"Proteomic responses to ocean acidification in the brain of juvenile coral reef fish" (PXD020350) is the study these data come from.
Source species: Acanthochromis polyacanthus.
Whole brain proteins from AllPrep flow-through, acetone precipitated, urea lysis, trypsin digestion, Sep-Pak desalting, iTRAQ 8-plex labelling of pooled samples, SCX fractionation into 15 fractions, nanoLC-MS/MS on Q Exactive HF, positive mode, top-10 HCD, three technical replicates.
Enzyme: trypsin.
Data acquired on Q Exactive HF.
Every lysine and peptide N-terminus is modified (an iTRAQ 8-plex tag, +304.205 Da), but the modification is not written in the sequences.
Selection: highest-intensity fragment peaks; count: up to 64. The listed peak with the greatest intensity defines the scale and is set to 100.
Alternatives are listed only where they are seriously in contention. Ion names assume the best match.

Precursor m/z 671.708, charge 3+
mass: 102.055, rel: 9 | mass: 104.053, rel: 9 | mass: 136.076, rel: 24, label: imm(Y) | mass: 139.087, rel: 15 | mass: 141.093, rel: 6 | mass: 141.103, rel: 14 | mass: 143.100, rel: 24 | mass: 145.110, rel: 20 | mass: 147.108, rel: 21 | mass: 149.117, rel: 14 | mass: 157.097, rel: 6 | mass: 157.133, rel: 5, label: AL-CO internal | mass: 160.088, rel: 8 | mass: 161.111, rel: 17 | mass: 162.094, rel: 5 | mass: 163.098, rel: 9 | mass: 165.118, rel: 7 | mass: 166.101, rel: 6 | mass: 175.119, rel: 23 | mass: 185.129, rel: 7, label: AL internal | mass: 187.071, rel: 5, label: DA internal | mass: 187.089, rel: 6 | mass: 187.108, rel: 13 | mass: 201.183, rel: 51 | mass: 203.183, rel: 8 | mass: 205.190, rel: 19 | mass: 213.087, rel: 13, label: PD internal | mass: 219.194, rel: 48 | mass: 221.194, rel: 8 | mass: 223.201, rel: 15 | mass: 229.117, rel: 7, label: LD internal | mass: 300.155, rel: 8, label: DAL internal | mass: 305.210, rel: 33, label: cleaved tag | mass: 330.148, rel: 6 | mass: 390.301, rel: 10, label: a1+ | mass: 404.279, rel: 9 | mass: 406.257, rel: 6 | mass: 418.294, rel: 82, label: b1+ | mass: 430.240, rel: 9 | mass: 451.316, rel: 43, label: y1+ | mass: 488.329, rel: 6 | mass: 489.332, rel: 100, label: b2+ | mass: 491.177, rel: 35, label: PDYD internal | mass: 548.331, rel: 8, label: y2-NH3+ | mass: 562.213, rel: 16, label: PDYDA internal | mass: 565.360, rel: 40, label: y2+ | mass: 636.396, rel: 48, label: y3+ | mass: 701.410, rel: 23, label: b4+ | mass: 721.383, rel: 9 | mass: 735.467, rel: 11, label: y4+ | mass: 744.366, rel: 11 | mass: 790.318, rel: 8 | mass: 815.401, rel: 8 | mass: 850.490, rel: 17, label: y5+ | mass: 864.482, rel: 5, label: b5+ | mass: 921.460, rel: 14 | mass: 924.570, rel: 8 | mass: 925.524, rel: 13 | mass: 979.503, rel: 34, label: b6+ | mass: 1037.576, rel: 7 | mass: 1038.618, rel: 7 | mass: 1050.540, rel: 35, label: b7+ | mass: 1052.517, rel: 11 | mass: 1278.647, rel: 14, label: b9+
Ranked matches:
- LAPDYDALDVANK, probability 99%
Modified residues: only the fixed ones
Chemical formula: C76[13C]14H145N21[15N]2O28
Calculated mass: 2012.1040 Da
Intensity explained: 55%
Organism: Acanthochromis polyacanthus